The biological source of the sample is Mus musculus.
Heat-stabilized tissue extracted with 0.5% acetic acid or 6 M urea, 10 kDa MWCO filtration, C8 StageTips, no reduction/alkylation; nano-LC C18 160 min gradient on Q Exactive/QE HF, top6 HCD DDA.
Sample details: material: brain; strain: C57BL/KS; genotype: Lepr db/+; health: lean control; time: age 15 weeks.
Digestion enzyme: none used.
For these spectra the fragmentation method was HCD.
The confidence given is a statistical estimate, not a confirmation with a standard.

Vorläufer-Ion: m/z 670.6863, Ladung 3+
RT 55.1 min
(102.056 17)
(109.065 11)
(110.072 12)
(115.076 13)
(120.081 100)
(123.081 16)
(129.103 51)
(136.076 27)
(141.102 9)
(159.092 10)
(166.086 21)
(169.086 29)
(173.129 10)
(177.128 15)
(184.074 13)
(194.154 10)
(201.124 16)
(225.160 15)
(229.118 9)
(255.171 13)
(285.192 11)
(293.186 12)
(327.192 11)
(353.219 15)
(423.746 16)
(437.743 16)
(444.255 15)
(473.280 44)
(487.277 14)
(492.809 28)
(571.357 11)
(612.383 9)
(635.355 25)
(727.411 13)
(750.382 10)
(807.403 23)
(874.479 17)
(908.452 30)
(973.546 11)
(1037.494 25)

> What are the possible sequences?
VRKLDDFVETGDIRTM[+15.9949]V [near certain]

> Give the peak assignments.
102.056 is E immonium; 120.081 is F immonium; 201.124 is y_2-CH4SO; 437.743 is b_7^2; 487.277 is b_8^2; 571.357 is y_5-CH4SO; 612.383 is b_5; 635.355 is y_5; 727.411 is b_6; 750.382 is y_6; 807.403 is y_7; 874.479 is b_7; 908.452 is y_8; 973.546 is b_8; 1037.494 is y_9

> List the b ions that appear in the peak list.
b5, b6, b7 and b8.